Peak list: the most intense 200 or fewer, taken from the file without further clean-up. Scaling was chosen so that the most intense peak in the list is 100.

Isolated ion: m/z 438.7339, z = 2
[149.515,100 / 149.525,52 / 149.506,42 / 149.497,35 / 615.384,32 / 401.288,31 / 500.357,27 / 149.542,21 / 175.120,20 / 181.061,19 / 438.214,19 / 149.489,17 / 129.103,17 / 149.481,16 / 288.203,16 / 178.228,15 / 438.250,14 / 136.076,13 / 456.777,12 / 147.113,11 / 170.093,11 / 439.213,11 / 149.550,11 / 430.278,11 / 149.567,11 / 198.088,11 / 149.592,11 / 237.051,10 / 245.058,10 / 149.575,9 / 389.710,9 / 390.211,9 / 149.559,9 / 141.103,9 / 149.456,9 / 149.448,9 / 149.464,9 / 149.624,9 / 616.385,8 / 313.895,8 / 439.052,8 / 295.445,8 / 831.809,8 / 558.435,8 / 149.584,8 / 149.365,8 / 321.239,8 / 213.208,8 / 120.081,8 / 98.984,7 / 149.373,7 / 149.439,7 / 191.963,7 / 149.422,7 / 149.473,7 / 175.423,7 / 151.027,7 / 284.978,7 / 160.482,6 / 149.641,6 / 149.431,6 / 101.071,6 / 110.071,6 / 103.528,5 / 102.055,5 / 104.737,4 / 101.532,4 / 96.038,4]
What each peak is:
175.12 → y1 +R
288.20 → y2 +L
401.29 → y3 +I
500.36 → y4 +V
615.38 → y5 +D
198.09 → b2-CH4SO
245.06 → b2-NH3
616.39 → y5 isotope
Candidates:
- NM(ox)DVILR	very strong, 99%
Modifications: oxidation on M2
Calculated mass: 875.4535 Da
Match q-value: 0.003
Protein: DNA replication licensing factor MCM6 (PBANKA_1131600, A0A509AKY6)
Residues: 316-322
Precursor neutral mass: 875.453 Da
Order not fixed by the main ion series: N1-M2

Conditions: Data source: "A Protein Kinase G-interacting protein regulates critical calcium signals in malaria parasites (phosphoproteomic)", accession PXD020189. Sample origin: Plasmodium berghei ANKA. Proteins separated by SDS-PAGE, 180-220 kDa band excised, in-gel trypsin digestion, TiO2 then Fe-NTA phosphopeptide enrichment; nanoLC C18 90 min gradient, Orbitrap Fusion Lumos DDA with HCD. Recorded for this sample: strain: ANKA. Cleaved with trypsin. Run on Orbitrap Fusion Lumos.